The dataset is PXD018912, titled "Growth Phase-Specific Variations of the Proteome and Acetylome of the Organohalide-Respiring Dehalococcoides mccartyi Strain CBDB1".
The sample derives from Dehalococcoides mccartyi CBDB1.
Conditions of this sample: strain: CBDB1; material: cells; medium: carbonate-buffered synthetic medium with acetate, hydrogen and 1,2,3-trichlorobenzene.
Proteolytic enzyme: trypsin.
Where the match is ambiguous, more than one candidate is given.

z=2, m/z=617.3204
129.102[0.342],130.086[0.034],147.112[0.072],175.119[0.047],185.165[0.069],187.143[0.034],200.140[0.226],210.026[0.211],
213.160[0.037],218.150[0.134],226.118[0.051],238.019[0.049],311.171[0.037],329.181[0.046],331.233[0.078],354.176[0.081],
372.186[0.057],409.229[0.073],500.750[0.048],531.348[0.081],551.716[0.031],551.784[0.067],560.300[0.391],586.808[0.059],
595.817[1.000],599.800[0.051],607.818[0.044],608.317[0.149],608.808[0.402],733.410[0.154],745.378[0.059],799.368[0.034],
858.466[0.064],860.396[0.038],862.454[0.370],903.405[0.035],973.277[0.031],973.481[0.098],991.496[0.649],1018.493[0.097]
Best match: [Carbamyl]-AKEESDSLLAK
Probability: 85%
Competing matches: none of these (prob. 15%)
Calculated mass: 1232.6248 Da
Mass error: +1.1 ppm
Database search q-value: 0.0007
Organism: Dehalococcoides mccartyi
Stretches of unproven order: S5-D6, S7-L8
Fragment matches:
129.102[0.342] [y1-H2O],130.086[0.034] [y1-NH3],147.112[0.072] [y1],175.119[0.047] [unknown],185.165[0.069] [unknown],187.143[0.034] [unknown],200.140[0.226] [y2-H2O],210.026[0.211] [unknown],
213.160[0.037] [unknown],218.150[0.134] [y2],226.118[0.051] [b2-NH3],238.019[0.049] [unknown],311.171[0.037] [unknown],329.181[0.046] [unknown],331.233[0.078] [y3],354.176[0.081] [b3-H2O],
372.186[0.057] [b3],409.229[0.073] [unknown],500.750[0.048] [unknown],531.348[0.081] [y5],551.716[0.031] [unknown],551.784[0.067] [y10-NH3^2],560.300[0.391] [y10^2],586.808[0.059] [unknown],
595.817[1.000] [unknown],599.800[0.051] [unknown],607.818[0.044] [unknown],608.317[0.149] [precursor-H2O^2],608.808[0.402] [precursor-NH3^2],733.410[0.154] [y7],745.378[0.059] [unknown],799.368[0.034] [unknown],
858.466[0.064] [unknown],860.396[0.038] [unknown],862.454[0.370] [y8],903.405[0.035] [b8],973.277[0.031] [unknown],973.481[0.098] [y9-H2O],991.496[0.649] [y9],1018.493[0.097] [unknown]